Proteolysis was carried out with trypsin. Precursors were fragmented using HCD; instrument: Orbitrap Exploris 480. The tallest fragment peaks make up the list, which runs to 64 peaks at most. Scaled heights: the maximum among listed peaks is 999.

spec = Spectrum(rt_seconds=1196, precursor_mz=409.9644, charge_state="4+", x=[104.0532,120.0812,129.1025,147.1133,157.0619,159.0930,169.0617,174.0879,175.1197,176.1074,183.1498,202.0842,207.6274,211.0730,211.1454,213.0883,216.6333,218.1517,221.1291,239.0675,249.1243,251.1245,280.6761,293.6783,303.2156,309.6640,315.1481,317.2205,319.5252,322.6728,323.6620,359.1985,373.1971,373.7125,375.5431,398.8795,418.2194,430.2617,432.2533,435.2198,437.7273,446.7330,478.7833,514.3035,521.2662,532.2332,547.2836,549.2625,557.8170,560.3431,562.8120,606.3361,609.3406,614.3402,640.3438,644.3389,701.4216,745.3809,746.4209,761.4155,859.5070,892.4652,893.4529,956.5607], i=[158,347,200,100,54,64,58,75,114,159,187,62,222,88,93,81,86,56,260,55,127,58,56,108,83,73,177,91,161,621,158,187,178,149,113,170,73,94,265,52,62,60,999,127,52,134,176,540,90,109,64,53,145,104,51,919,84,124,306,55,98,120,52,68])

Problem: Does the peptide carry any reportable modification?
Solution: No.

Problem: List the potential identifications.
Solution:
  MFRNPVFTPDEKR (firm)

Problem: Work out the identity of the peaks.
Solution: 104.05 (imm M) | 120.08 (imm F) | 175.12 (y(1)) | 207.63 (y(3)-H2O++) | 213.09 (internal PD) | 216.63 (y(3)++) | 221.13 (internal FT-CO) | 249.12 (internal FT) | 251.12 (a(2)) | 303.22 (y(2)) | 315.15 (b(5)-NH3++) | 322.67 (y(5)++) | 323.66 (b(5)++) | 373.20 (b(6)++) | 418.22 (internal FRN) | 432.25 (y(3)) | 435.22 (b(3)) | 437.73 (b(7)-H2O++) | 446.73 (b(7)++) | 521.27 (a(4)) | 532.23 (b(4)-NH3) | 547.28 (y(4)) | 549.26 (b(4)) | 644.34 (y(5)) | 745.38 (b(6))

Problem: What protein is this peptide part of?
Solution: ATP synthase subunit delta (atpH, Q72E01, Nitratidesulfovibrio vulgaris), residues 49 to 61.